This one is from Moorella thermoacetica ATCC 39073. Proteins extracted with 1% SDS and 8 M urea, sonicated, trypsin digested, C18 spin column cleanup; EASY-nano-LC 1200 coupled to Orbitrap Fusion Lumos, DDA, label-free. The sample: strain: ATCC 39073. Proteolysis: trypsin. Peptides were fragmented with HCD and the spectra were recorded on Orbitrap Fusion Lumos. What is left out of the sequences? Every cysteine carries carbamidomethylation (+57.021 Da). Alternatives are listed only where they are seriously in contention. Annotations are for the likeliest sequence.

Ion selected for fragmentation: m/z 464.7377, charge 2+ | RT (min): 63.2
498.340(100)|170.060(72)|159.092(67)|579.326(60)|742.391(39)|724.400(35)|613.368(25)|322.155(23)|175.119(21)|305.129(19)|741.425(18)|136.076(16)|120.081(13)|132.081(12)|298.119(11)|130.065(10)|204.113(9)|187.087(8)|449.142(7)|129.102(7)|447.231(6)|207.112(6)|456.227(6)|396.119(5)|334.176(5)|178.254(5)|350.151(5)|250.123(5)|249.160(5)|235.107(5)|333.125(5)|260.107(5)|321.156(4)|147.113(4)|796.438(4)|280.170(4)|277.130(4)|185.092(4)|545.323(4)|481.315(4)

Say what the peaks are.
y1 at 175.119 | y5 at 579.326 | y6 at 742.391 | b2 at 350.151 | y2-NH3 at 321.156 | a2 at 322.155 | p-NH3++ at 456.227 | YLG internal at 334.176 | imm Y at 136.076 | imm W at 159.092

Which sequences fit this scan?
WYLGAYR [95%]

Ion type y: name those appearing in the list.
y1, y5 and y6.